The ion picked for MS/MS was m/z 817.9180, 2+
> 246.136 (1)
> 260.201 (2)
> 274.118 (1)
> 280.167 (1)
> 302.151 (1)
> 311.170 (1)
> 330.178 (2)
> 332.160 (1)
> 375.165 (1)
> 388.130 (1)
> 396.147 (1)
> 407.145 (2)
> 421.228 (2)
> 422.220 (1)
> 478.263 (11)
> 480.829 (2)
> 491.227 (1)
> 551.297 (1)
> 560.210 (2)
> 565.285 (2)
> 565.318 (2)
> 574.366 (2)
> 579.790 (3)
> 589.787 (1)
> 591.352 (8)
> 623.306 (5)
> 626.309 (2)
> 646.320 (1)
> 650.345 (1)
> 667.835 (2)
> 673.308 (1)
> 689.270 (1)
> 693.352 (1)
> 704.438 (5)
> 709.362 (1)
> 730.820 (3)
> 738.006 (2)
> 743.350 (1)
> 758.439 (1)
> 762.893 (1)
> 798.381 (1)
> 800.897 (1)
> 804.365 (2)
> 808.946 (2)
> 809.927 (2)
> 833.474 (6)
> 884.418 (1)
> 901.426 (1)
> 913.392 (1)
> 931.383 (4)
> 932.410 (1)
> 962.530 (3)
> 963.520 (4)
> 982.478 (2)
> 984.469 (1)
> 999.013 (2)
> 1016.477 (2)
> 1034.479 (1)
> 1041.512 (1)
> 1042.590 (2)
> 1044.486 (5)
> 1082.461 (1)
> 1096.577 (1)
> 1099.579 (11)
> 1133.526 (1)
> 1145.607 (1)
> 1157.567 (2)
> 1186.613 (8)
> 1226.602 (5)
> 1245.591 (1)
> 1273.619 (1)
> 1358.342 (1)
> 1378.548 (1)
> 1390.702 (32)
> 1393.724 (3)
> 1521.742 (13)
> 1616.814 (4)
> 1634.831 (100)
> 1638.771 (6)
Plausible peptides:
1. IMGFSHEEILSMLK [secure]
Modifications: none | Elemental formula: C73H119N17O21S2 | Cleavages seen: 11 of 13 | Protein match: Myosin-10 (MYH10, P35580) | Location: 335-348 | Peptide ends: one end was not made by the enzyme | Residues whose order the peaks leave open: S11-M12, L13-K14
Marked peaks: 1634.831 = precursor, 1390.702 = y12, 1521.742 = y13, 1099.579 = y9, 478.263 = y4, 591.352 = y5, 1186.613 = y10, 833.474 = y7, 1044.486 = b9, 1226.602 = b11-H2O, 704.438 = y6, 931.383 = b8, 962.530 = y8, 1157.567 = b10, 260.201 = y2, 673.308 = b6, 302.151 = b3, 913.392 = b8-H2O

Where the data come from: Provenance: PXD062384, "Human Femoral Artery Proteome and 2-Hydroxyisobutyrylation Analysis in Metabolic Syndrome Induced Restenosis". Taxonomy: Homo sapiens. Proteolysis was carried out with trypsin. Acquisition was done on timsTOF Pro. Multiply charged fragments may be listed at their singly charged m/z, since the data were charge-deconvoluted.